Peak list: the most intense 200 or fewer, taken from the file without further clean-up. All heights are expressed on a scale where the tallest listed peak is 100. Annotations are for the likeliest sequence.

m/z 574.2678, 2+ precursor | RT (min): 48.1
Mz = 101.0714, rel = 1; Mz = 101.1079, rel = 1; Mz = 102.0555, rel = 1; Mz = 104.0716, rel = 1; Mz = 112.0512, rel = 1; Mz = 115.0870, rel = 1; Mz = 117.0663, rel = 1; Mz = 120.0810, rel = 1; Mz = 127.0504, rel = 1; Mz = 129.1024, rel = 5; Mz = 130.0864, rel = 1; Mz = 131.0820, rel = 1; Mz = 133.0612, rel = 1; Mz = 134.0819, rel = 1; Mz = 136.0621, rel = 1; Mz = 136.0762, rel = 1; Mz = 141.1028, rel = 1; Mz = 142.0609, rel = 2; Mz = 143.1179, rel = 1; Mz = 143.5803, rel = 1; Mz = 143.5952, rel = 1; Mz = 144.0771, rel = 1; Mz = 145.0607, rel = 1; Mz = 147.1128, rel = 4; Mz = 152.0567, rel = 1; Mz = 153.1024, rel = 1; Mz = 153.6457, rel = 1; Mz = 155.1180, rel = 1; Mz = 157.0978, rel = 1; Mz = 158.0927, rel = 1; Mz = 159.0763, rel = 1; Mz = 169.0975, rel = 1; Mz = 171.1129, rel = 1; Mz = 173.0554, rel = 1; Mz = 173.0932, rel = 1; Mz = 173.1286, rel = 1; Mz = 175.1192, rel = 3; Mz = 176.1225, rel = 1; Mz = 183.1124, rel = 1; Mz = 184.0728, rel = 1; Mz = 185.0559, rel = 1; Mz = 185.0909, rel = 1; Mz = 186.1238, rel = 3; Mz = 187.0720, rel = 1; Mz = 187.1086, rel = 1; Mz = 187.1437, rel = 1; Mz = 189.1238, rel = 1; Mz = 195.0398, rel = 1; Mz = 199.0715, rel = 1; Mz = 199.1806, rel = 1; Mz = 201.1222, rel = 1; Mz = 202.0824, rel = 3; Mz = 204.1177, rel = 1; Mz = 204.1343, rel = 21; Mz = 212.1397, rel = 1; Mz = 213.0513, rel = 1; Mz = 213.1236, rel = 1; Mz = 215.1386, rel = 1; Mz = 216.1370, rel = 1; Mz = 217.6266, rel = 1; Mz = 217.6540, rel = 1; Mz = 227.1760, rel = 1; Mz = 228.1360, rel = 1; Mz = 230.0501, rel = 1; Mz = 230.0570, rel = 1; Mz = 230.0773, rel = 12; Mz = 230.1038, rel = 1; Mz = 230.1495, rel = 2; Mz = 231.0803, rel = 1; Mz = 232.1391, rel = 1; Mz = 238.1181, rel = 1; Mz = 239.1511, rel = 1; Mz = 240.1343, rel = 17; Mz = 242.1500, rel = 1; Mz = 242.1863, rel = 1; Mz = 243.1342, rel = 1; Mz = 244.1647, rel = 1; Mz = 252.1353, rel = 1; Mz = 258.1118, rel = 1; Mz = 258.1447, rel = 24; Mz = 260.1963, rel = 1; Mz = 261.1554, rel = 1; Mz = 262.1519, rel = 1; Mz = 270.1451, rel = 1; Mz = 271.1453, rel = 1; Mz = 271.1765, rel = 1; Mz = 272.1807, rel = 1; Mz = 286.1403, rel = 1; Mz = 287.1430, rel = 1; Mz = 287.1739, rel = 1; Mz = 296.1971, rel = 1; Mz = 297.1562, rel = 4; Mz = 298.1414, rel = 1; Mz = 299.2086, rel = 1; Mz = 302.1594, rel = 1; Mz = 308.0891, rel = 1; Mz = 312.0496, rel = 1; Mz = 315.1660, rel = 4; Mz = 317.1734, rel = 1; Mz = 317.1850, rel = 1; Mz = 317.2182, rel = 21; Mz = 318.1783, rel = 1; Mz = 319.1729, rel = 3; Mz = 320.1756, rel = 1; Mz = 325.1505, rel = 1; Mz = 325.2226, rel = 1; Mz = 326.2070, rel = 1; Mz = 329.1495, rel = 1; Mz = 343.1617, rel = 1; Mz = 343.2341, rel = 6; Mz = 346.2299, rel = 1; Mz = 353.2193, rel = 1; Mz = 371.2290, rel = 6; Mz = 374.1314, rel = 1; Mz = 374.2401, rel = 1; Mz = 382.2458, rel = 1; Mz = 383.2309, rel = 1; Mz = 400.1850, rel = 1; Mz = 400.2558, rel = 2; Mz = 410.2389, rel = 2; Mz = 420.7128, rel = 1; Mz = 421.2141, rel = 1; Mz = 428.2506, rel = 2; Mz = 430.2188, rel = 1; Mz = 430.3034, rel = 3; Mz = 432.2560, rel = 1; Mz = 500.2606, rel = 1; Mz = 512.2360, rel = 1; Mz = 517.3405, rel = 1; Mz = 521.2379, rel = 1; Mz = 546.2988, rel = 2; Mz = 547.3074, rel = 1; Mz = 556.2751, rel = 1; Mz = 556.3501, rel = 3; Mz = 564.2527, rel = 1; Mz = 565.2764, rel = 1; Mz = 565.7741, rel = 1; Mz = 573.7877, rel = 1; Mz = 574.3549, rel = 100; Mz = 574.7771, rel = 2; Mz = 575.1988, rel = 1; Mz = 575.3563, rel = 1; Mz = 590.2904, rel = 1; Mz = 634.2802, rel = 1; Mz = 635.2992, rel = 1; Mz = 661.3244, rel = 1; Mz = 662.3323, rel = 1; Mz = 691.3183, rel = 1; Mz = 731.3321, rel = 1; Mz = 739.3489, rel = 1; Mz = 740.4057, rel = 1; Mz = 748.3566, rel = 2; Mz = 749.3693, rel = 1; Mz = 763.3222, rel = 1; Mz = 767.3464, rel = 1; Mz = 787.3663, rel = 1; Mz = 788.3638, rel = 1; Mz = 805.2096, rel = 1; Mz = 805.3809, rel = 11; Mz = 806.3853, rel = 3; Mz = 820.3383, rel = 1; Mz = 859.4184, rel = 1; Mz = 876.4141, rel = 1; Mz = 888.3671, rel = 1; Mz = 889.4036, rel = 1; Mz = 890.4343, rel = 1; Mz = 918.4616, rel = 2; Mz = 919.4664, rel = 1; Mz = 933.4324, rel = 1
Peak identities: y1 +R (175.1192) | y2 +S (262.1519) | y3 +G (319.1729) | y4 +I (432.2560) | y5 +N (546.2988) | y6 +D (661.3244) | y7 +S (748.3566) | y8 +G (805.3809) | y9 +L (918.4616) | b2 +D(+57.02)G (230.0773) | b3 +L (343.1617) | b4 +G (400.1850) | y1-NH3 (158.0927) | y7-NH3 (731.3321) | y8-H2O (787.3663) | b3-H2O (325.1505) | a1 (145.0607) | a2 (202.0824) | a3 (315.1660) | internal-GLG (228.1360) | internal-LGS-H2O (240.1343) | internal-LGS (258.1447) | internal-GSDN (374.1314) | y1 13C (176.1225) | b2 13C (231.0803) | y3 13C (320.1756) | y5 13C (547.3074) | y6 13C (662.3323) | y8-H2O 13C (788.3638) | y8 13C (806.3853) | y9 13C (919.4664)
Proposed sequence: D(+57.02)GLGSDNIGSR, probability 0.45; alternatively (+57.02)-DGLGSDNIGSR, probability 0.25; alternatively anything else, probability 0.30
Localization is not certain.
Observed mass: 1146.521 Da

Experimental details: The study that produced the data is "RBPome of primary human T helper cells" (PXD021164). In terms of species, the sample is from Homo sapiens. Sample conditions: material: CD4+ T helper cells (TH0 culture); treatment: UV crosslinking; extract: oligo-dT RNA interactome capture eluate, RNase treated. Proteolytic enzyme: trypsin. Peptides were fragmented with HCD and the spectra were recorded on Q Exactive HF.